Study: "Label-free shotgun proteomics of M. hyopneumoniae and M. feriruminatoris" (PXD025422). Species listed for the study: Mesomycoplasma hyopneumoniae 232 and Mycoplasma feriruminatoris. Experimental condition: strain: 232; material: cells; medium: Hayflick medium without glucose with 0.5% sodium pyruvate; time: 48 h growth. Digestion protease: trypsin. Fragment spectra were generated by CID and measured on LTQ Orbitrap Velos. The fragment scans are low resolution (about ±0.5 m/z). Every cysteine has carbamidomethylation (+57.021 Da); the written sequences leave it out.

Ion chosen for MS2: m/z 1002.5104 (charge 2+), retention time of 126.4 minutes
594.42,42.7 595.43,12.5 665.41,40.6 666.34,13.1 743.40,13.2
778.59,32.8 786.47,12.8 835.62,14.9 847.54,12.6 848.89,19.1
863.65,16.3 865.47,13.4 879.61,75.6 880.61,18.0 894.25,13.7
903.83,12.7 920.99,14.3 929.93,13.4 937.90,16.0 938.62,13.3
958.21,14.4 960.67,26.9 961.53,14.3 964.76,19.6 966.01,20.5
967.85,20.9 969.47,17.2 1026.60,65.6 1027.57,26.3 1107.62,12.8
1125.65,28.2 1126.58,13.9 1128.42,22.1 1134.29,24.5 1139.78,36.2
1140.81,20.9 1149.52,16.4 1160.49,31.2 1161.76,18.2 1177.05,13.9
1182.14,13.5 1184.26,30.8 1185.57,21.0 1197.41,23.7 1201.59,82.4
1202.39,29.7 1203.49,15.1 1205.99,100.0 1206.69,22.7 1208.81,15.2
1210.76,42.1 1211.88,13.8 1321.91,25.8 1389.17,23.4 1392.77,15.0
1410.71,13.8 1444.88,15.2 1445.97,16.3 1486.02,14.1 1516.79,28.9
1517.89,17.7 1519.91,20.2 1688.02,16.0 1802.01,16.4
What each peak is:
879.61,y8
1026.60,y9
594.42,y5
1210.76,y11
665.41,y6
1139.78,y10
778.59,y7
1125.65,b10
1027.57,y9 M+1
1140.81,y10 M+1
880.61,y8 M+1
1445.97,y13 M+1
1688.02,b15 or y15-NH3
1444.88,y13
1392.77,b13-H2O
1126.58,b10 M+1
1211.88,y11 M+1
1410.71,b13
865.47,b8
666.34,y6 M+1
1107.62,b10-H2O
847.54,b8-H2O
595.43,y5 M+1
Best hit: AVEMESFALFTIANYLGK
Confidence: 0.99
Calculated monoisotopic mass: 2003.0074 Da
Precursor error: -0.6 ppm
Intensity explained: 39%
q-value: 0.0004
From protein: Uridine phosphorylase (deoD, Q601A5)
Organism: Mesomycoplasma hyopneumoniae
Precursor neutral mass: 2003.006 Da